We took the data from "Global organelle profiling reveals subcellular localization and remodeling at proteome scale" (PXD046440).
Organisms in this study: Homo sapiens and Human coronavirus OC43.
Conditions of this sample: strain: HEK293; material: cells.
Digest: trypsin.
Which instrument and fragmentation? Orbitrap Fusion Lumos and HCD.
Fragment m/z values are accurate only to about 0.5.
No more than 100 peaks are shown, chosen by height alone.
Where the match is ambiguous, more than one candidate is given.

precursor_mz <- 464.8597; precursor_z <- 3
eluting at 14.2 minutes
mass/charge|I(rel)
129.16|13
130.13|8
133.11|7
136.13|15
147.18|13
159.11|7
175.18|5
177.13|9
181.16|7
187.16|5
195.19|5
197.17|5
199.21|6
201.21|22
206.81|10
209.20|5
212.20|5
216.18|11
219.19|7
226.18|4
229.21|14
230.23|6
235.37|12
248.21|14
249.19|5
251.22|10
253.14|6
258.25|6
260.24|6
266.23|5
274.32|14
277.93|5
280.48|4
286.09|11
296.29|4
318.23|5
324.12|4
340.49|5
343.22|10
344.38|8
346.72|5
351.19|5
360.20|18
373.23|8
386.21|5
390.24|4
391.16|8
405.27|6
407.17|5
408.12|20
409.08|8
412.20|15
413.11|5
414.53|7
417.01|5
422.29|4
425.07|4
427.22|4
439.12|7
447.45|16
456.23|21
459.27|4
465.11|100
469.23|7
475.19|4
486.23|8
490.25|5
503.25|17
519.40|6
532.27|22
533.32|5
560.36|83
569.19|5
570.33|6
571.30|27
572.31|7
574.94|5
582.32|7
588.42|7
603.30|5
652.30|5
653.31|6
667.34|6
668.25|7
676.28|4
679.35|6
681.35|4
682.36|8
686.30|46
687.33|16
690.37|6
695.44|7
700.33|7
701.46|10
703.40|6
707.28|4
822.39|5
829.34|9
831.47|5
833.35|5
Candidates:
1) REGC(cam)GFDYC(cam)TK (secure, 99%)
Monoisotopic mass: 1391.5598 Da; Precursor mass error: -1.8 ppm; Matched intensity: 33%; Bond coverage: 7 of 10; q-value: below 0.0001; Residues whose order the peaks leave open: R1-G3, Y8-C9
Labelled peaks:
mz,ion
129.16,a1 or y1-H2O
136.13,imm Y
147.18,y1
248.21,y2
286.09,b2 or y4²⁺
343.22,b3
390.24,y3-H2O
391.16,y3-NH3
408.12,y3 or y6-H2O²⁺
486.23,b4-NH3
503.25,b4
560.36,b5
571.30,y4
572.31,y4 isotope
686.30,y5
687.33,y5 isotope
707.28,b6
822.39,b7
833.35,y6